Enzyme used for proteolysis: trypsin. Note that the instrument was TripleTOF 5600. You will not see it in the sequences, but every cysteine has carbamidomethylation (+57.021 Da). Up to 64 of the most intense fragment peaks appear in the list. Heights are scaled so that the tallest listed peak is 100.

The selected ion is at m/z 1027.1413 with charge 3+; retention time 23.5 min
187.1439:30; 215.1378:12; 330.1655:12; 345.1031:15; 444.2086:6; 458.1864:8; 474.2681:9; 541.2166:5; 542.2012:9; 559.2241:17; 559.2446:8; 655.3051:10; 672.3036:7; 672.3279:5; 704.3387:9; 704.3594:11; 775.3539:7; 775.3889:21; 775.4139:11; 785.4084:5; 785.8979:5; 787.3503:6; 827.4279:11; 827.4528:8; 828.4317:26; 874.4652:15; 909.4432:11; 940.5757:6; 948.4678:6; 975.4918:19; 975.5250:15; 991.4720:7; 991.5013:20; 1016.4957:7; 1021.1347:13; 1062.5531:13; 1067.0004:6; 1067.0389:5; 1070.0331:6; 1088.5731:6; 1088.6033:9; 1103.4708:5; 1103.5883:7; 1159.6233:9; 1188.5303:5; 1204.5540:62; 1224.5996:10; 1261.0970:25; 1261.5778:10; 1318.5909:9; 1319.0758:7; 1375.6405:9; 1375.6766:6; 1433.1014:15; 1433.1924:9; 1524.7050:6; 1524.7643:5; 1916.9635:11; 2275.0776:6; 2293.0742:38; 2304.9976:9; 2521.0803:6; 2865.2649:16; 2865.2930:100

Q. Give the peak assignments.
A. y4 (474.2681), y6 +TE (704.3594), y7 +A (775.3889), y8 +V (874.4652), y9 +T (975.5250), y10 +L (1088.6033), y11 +A (1159.6233), y13 +DT (1375.6766), y15++ +GH (785.4084), y17++ +TF (909.4432), y18 +V (1916.9635), y19++ +D (1016.4957), y20++ +T (1067.0389), y21 +C (2293.0742), y22++ +D (1204.5540), y23++ +I (1261.0970), y24++ +D (1318.5909), y25++ +N (1375.6405), y26 +D (2865.2930), y26++ (1433.1014), b2 +TI (215.1378), b3 +D (330.1655), b4 +N (444.2086), b5 +D (559.2446), b6 +I (672.3279), b7 +D (787.3503), b20++ (1103.4708), b21 +V (2304.9976), b22++ +A (1188.5303), y21-H2O (2275.0776), b5-H2O (541.2166), b5-NH3 (542.2012), b6-NH3 (655.3051), a2 (187.1439), p-H2O+++ (1021.1347), internal-DND (345.1031), internal-IDND (458.1864), y15++ M+1 (785.8979), y23++ M+1 (1261.5778), y24++ M+1 (1319.0758)

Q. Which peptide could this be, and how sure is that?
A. TIDNDIDCTDVTFGHDTALTVATEAIDR
Match probability: 99%

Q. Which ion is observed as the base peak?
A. Ion y26 is the peak at m/z 2865.2930: the last 26 residues (DNDIDCTDVTFGHDTALTVATEAIDR), charge 1+.